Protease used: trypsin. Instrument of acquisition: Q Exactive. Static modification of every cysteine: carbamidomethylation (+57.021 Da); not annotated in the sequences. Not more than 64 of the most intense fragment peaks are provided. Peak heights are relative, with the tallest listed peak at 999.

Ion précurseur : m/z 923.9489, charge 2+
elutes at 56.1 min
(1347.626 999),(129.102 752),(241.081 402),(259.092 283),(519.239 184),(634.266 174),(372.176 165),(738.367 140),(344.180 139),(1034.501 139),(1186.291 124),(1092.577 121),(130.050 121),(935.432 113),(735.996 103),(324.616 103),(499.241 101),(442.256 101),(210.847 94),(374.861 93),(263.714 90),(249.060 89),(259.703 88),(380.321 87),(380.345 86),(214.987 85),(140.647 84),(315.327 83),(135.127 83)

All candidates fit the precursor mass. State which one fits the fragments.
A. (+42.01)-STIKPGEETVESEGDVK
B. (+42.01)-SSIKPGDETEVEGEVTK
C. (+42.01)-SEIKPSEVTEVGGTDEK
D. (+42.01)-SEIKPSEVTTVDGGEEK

Answer: D ((+42.01)-SEIKPSEVTTVDGGEEK).

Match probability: 99%
Peak labels: 519.239 y5, 634.266 y6, 935.432 y9, 1034.501 y10, 1347.626 y13, 738.367 y14 2+, 130.050 b1, 259.092 b2, 372.176 b3, 129.102 y1-H2O, 241.081 b2-H2O, 344.180 a3